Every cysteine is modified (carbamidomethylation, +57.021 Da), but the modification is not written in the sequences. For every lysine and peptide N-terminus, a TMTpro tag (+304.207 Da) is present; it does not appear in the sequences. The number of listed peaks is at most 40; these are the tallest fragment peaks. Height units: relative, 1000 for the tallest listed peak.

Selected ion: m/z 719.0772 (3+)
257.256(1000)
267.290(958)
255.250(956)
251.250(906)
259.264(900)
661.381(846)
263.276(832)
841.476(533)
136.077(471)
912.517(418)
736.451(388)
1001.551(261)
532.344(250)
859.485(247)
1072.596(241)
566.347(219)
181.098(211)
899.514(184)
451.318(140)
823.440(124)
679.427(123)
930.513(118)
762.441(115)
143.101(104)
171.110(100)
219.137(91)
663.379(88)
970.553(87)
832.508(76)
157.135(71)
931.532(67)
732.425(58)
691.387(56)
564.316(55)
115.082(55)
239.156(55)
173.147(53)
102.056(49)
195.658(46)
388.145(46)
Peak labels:
y1+: 451.318
y2+: 566.347
y3+: 679.427
y4+: 736.451
y5+: 899.514
y6+: 970.553
b2+: 532.344
b3+: 661.381
b5+: 859.485
b6+: 930.513
b7+: 1001.551
b8+: 1072.596
b5-H2O+: 841.476
b6-H2O+: 912.517
imm. E: 102.056
imm. Y: 136.077
What it could be:
1. INEPTAAAIAYGLDK	favoured, 70%
2. INEPTAAALAYGLDK	outside chance, 25%
Precursor neutral mass: 2154.210 Da

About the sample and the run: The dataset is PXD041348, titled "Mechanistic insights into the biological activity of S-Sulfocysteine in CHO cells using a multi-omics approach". Organism of origin: Cricetulus griseus. Recorded for this sample: run type: fraction series; strain: CHO-K1 GS; material: cells; extract: tryptic peptides, high pH reversed-phase fraction; fraction: fraction 3. enzyme=trypsin. MS/MS acquired on timsTOF Pro.